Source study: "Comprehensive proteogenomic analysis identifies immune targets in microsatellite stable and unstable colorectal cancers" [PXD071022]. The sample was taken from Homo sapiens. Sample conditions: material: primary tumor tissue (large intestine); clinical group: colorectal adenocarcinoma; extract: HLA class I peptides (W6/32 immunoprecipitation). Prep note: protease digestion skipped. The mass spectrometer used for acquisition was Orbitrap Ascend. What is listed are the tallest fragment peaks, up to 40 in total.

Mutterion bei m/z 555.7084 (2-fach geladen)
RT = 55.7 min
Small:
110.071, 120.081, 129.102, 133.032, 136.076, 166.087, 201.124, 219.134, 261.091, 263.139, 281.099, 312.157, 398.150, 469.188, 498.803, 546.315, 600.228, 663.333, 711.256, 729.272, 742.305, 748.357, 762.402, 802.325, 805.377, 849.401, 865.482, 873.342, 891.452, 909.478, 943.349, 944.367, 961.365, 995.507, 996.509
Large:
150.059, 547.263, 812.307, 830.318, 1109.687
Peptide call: MEHAMETMM
Conf.: near certain
PTMs: none
Monoisotopic mass: 1109.4014 Da
Intensity explained: 34%
Protein: Protein S100-A10 (S100A10, P60903)
Location: 5-13
Neutral mass: 1109.402 Da
Order not shown by the fragments: M1-E2
Identified fragments:
| m/z | ion |
|---|---|
| 110.071 | imm(H) |
| 150.059 | y1 |
| 261.091 | b2 |
| 281.099 | y2 |
| 398.150 | b3 |
| 469.188 | b4 |
| 600.228 | b5 |
| 711.256 | b6-H2O |
| 729.272 | b6 |
| 802.325 | a7 |
| 812.307 | b7-H2O |
| 830.318 | b7 |
| 943.349 | b8-H2O |
| 961.365 | b8 |